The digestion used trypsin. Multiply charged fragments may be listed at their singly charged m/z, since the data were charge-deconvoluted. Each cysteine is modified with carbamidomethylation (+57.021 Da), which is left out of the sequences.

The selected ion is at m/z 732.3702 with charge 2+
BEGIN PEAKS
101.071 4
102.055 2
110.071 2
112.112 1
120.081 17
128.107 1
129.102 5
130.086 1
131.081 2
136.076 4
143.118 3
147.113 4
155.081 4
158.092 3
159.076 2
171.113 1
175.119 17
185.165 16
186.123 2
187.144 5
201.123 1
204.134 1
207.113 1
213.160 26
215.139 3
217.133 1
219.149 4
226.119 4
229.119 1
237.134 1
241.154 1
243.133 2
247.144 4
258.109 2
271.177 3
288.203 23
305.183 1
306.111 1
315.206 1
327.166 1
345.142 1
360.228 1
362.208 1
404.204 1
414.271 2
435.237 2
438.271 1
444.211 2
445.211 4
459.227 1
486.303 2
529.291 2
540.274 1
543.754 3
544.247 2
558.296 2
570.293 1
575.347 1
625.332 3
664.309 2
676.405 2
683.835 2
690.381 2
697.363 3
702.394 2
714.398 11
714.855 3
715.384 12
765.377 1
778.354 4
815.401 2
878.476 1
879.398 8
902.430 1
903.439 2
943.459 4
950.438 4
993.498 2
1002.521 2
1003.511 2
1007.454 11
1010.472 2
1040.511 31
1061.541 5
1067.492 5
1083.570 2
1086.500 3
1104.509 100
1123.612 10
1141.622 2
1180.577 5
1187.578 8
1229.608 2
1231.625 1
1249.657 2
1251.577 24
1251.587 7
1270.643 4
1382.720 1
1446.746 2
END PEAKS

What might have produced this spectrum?
VLFPGATNNDM(+15.99)LR (99%)

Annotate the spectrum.
immonium F 120.081; int. PG 155.081; y1-NH3+ 158.092; y1+ 175.119; a2+ 185.165; b2+ 213.160; int. PGA 226.119; y2-NH3+ 271.177; y2+ 288.203; int. PGAT 327.166; b3+ 360.228; y3+ 435.237; y10-H2O++ 543.754; y10-NH3++ 544.247; y5+ 664.309; y6+ 778.354; y7-CH4SO+ 815.401; y7+ 879.398; y9-CH4SO+ 943.459; y8+ 950.438; y9+ 1007.454; y10-CH4SO+ 1040.511; y10-H2O+ 1086.500; y10+ 1104.509; y11-CH4SO+ 1187.578; y11+ 1251.577

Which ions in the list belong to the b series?
b2 and b3.

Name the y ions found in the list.
y1, y2, y3, y5, y6, y7, y8, y9, y10 and y11.

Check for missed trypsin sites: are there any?
The peptide contains none.